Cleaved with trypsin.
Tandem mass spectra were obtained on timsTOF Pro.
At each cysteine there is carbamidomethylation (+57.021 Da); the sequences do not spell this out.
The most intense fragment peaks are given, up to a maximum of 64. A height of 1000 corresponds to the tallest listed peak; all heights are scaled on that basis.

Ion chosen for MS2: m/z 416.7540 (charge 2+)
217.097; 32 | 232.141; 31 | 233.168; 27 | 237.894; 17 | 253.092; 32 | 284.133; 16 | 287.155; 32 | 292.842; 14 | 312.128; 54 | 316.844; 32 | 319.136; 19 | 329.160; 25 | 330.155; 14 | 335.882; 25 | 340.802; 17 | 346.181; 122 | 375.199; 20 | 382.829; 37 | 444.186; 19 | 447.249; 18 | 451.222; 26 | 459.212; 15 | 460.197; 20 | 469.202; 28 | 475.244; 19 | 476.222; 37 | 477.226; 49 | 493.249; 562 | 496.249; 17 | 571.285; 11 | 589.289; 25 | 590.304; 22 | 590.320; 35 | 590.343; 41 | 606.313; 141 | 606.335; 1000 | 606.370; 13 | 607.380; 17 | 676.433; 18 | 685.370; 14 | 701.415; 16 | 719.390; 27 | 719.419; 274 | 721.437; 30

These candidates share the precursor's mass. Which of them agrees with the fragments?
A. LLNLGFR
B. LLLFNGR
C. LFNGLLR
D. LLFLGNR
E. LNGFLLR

B, which is LLLFNGR. Compare the matched b and y ions: 2 for A, 5 for B, 2 for C, 3 for D and 1 for E.

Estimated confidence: high
Ion assignments:
232.141  y2
329.160  y3-NH3
346.181  y3
375.199  int LFN
476.222  y4-NH3
493.249  y4
606.335  y5
719.419  y6